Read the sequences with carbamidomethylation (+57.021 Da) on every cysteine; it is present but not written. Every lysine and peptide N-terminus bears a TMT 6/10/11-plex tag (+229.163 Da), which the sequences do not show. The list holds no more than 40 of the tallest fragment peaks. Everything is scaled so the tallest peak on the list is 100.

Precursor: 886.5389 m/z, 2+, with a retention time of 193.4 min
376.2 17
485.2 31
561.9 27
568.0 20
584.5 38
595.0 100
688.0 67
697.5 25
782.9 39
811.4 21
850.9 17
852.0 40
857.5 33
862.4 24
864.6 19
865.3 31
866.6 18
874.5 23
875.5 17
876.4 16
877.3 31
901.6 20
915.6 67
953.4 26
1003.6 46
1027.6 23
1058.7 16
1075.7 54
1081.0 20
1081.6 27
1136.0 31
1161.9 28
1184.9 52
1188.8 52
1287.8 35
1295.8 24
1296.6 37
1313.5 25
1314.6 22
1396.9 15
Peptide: AALVLCPTELVK
Conf.: 0.99
Other candidates: none
Chemical formula: C75[13C]8H144N16[15N]2O21S | Monoisotopic mass: 1771.0683 Da | Error: -2.9 ppm | Intensity explained: 38% | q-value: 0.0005 | Specificity: one end was not made by the enzyme | Order not shown by the fragments: A1-L3, P7-V11
Explained peaks:
376.2 17 none
485.2 31 b3
561.9 27 none
568.0 20 none
584.5 38 b4
595.0 100 y8^2
688.0 67 none
697.5 25 b5
782.9 39 none
811.4 21 none
850.9 17 none
852.0 40 none
857.5 33 b6
862.4 24 none
864.6 19 none
865.3 31 none
866.6 18 none
874.5 23 none
875.5 17 none
876.4 16 none
877.3 31 p-H2O^2
901.6 20 none
915.6 67 y6
953.4 26 none
1003.6 46 none
1027.6 23 none
1058.7 16 none
1075.7 54 y7
1081.0 20 none
1081.6 27 none
1136.0 31 none
1161.9 28 none
1184.9 52 none
1188.8 52 y8
1287.8 35 y9
1295.8 24 none
1296.6 37 none
1313.5 25 none
1314.6 22 none
1396.9 15 b11

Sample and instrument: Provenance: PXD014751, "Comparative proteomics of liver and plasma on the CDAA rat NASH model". Species of origin: Rattus norvegicus. Recorded for this sample: strain: Han Wistar (RjHan:WI); time: 12 weeks on diet; diet: CDAA and CSAA animals mixed in one TMT plex. Protease for the digest: trypsin. MS/MS on Orbitrap Fusion Lumos, fragmentation by CID. Fragment masses are of low resolution, good to about 0.5 m/z.